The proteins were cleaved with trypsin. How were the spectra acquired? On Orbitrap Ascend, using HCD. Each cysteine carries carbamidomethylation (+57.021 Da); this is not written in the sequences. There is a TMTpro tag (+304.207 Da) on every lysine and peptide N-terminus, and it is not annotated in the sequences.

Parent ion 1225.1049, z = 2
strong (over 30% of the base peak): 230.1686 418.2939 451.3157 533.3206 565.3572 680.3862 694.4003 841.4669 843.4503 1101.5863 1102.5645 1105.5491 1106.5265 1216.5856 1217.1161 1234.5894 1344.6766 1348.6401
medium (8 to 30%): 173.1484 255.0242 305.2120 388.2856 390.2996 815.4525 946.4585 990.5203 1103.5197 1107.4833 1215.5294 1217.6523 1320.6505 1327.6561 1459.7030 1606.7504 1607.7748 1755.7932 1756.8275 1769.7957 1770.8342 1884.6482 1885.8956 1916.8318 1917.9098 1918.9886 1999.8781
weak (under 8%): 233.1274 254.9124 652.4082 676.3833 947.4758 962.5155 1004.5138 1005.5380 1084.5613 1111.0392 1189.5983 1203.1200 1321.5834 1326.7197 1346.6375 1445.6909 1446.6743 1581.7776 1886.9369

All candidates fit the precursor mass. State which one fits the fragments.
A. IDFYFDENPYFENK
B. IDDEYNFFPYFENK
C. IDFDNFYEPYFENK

IDFYFDENPYFENK, labeled A. Looking at matched b and y ions, we get 18 for A, 10 for B and 11 for C.

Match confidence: secure, 99%
Peak labels:
mz,ion
305.2120,tag ion
390.2996,a1
418.2939,b1
451.3157,y1
533.3206,b2
565.3572,y2
676.3833,y3-H2O
680.3862,b3
694.4003,y3
815.4525,a4
841.4669,y4
843.4503,b4
990.5203,b5
1004.5138,y5
1084.5613,y6-NH3
1101.5863,y6
1105.5491,b6
1216.5856,precursor-NH3^2
1234.5894,b7
1327.6561,y8-NH3
1344.6766,y8
1348.6401,b8
1445.6909,b9
1459.7030,y9
1606.7504,y10
1755.7932,b11
1769.7957,y11